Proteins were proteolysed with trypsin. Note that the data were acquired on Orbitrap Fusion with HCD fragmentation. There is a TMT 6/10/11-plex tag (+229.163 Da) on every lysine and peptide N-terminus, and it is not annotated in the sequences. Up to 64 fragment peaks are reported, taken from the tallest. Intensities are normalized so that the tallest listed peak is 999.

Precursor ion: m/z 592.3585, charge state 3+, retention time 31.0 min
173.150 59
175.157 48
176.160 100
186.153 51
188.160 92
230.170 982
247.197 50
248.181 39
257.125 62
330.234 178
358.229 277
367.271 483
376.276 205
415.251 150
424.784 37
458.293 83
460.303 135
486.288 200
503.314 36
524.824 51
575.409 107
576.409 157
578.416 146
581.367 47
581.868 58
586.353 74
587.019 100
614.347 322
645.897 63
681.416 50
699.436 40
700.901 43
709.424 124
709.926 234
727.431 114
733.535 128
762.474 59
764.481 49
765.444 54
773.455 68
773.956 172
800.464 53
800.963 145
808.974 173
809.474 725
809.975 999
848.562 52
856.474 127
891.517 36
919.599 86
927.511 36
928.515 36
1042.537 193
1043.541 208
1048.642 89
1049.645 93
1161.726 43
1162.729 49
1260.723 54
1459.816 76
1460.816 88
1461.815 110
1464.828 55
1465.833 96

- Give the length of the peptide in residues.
  It has 10 residues.

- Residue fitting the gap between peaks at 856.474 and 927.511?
  The distance between the peaks is 71.037, which fits the residue mass of alanine (A), 71.037.

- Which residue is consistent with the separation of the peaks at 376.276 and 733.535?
  A gap of 357.259 fits lysine (K) with a TMT 6/10/11-plex tag, residue mass 357.258.

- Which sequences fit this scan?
  1) QGAQIEADKK, 99%

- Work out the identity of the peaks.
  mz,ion
376.276,y1
733.535,y2
367.271,y2 2+
848.562,y3
424.784,y3 2+
919.599,y4
460.303,y4 2+
1048.642,y5
524.824,y5 2+
1161.726,y6
581.367,y6 2+
709.424,y9 2+
358.229,b1
415.251,b2
486.288,b3
614.347,b4
727.431,b5
856.474,b6
927.511,b7
1042.537,b8
330.234,a1
458.293,a3
699.436,a5
586.353,parent-H2O 3+
257.125,GAQ internal
230.170,intact tag
581.868,y6 2+ 13C
928.515,b7 13C
1043.541,b8 13C
1049.645,y5 13C
1162.729,y6 13C

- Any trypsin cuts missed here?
  1 (after K9).

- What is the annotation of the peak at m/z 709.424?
  The annotation at m/z 709.424 is y9 2+, which stands for the last 9 residues (GAQIEADKK), charge 2+.